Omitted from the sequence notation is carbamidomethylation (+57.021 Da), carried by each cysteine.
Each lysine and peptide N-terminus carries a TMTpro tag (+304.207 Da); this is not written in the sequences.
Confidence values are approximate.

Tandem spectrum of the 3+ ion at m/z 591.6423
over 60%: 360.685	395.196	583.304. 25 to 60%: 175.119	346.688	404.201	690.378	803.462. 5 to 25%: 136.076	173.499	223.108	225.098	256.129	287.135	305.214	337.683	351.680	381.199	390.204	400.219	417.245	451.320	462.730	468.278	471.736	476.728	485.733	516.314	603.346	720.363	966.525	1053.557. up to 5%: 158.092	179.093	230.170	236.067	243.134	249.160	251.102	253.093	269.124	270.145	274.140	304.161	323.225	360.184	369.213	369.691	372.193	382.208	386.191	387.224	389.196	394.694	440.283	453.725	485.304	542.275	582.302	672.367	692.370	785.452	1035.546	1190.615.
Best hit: YDHSYLSSVLER, probability 99%
Modified residues: only the fixed ones
Mass error: -0.8 ppm
Matched intensity: 78%
Backbone bonds with an ion: 11 of 11
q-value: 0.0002
Stretches of unproven order: none
Peak labels:
| m/z | ion |
|---|---|
| 175.119 | y1+ |
| 304.161 | y2+ |
| 417.245 | y3+ |
| 516.314 | y4+ |
| 603.346 | y5+ |
| 690.378 | y6+ |
| 803.462 | y7+ |
| 966.525 | y8+ |
| 1053.557 | y9+ |
| 1190.615 | y10+ |
| 468.278 | b1+ |
| 583.304 | b2+ |
| 720.363 | b3+ |
| 360.685 | b3++ |
| 404.201 | b4++ |
| 485.733 | b5++ |
| 542.275 | b6++ |
| 158.092 | y1-NH3+ |
| 287.135 | y2-NH3+ |
| 400.219 | y3-NH3+ |
| 672.367 | y6-H2O+ |
| 785.452 | y7-H2O+ |
| 1035.546 | y9-H2O+ |
| 351.680 | b3-H2O++ |
| 395.196 | b4-H2O++ |
| 476.728 | b5-H2O++ |
| 440.283 | a1+ |
| 692.370 | a3+ |
| 223.108 | internal-SY-CO |
| 225.098 | internal-HS |
| 243.134 | internal-LE |
| 251.102 | internal-SY |
| 253.093 | internal-DH |
| 256.129 | internal-SSV-H2O |
| 274.140 | internal-SSV |
| 387.224 | internal-LSSV |
| 136.076 | imm(Y) |
| 305.214 | whole tag |

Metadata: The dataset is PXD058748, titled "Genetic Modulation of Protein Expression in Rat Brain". The biological source of the sample is Rattus norvegicus. Whole brain lysed in urea, Lys-C and trypsin digestion, 11-plex or 16-plex TMT labelling, offline basic reversed-phase fractionation, acidic LC-MS/MS on Orbitrap Fusion. Recorded for this sample: material: whole brain. Proteolytic enzyme: trypsin. Spectra were recorded on Orbitrap Fusion using HCD fragmentation.